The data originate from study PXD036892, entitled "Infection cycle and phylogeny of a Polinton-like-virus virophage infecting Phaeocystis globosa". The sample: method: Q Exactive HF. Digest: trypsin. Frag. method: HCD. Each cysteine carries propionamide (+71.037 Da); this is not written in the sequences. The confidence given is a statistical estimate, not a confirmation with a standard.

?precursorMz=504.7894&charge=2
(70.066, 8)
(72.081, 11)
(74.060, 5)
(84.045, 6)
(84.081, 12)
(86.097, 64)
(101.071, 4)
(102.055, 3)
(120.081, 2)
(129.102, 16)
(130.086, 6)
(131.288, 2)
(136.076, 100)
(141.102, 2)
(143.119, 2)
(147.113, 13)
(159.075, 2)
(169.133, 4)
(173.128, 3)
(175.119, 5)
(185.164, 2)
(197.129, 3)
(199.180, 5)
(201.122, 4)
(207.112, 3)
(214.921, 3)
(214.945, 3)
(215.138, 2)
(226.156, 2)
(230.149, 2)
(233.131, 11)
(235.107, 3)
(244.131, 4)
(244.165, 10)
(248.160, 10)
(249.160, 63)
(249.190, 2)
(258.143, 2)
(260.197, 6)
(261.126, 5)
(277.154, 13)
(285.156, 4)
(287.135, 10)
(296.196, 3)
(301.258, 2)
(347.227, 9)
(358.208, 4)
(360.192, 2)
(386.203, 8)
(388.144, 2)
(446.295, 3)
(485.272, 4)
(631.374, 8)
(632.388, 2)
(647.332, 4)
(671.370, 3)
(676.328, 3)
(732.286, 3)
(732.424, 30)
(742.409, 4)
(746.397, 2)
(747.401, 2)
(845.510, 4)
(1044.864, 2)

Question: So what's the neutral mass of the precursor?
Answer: Neutral mass: 1007.564 Da; formula: (m/z − 1.00728) × 2.

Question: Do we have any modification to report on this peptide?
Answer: No.

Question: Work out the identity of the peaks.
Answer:
147.11	y1+ +K
248.16	y2+ +T
347.23	y3+ +V
446.30	y4+ +V
631.37	y6+ +GQ
732.42	y7+ +T
845.51	y8+ +L
277.15	b2+ +YL
129.10	y1-H2O+
130.09	y1-NH3+
230.15	y2-H2O+
215.14	y4-NH3++
358.21	y7-NH3++
360.19	b3-H2O+
249.16	a2+
159.08	internal-TG
173.13	internal-VT-CO
201.12	internal-VT
285.16	internal-GQV
287.14	internal-TGQ
386.20	internal-TGQV
72.08	immonium V
74.06	immonium T
84.05	immonium Q-NH3
84.08	immonium K-NH3
86.10	immonium L/I
101.07	immonium Q
136.08	immonium Y

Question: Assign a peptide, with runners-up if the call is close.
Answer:
  YLTGQVVTK - 99%